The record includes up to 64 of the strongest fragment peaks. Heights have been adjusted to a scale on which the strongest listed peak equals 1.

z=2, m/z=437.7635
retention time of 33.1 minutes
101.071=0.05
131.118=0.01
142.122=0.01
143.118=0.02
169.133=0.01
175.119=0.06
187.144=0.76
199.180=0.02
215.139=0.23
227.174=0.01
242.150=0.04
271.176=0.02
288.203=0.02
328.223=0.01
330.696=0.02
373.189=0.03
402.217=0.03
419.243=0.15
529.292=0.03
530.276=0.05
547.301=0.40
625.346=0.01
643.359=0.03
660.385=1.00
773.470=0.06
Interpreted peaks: 175.119 (y1 +R), 288.203 (y2 +L), 419.243 (y3 +M), 547.301 (y4 +Q), 660.385 (y5 +L), 330.696 (y5(2+)), 773.470 (y6 +L), 215.139 (b2 +TL), 328.223 (b3 +L), 271.176 (y2-NH3), 402.217 (y3-NH3), 529.292 (y4-H2O), 530.276 (y4-NH3), 643.359 (y5-NH3), 187.144 (a2), 199.180 (internal LL-CO), 227.174 (internal LL), 242.150 (internal LQ), 373.189 (internal LQM), 101.071 (Q immonium)
Peptide call: TLLQMLR
Confidence: 99%
Precursor mass error: +2.1 ppm | Matched intensity: 98% | Protein match: Beta-hexosaminidase Amuc_2136 (Amuc_2136, B2UPR7) | Location: 209-215

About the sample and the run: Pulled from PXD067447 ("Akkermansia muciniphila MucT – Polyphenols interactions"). The sample was obtained from Akkermansia muciniphila ATCC BAA-835. Sample conditions: strain: MucT (ATCC BAA-835); material: cells; medium: basal medium; treatment: vehicle control; time: 21 h. The proteins had been digested by trypsin. Acquisition: HCD on Orbitrap Exploris 480.